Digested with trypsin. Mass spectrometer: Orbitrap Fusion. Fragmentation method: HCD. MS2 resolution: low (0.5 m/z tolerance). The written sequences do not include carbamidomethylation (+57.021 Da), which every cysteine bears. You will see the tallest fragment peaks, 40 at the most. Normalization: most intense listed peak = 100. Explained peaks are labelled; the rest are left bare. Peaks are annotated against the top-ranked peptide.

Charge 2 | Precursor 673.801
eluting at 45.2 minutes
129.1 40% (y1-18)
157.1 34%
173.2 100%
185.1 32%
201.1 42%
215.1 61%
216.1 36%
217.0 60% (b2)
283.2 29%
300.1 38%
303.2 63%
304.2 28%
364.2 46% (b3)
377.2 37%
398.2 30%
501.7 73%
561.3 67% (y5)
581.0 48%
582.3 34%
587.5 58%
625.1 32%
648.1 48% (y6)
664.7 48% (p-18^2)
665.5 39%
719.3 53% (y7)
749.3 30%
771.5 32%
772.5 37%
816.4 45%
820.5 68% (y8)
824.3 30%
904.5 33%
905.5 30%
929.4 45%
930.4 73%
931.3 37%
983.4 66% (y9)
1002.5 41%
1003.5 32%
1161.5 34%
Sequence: TDFYTASPDAMK
Conf.: firm
Mods: none
Chemical formula: C59H87N13O21S
Monoisotopic mass: 1345.5860 Da
Matched intensity: 27%
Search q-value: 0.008
Precursor neutral mass: 1345.587 Da
Order not fixed by the main ion series: T1-D2, P8-K12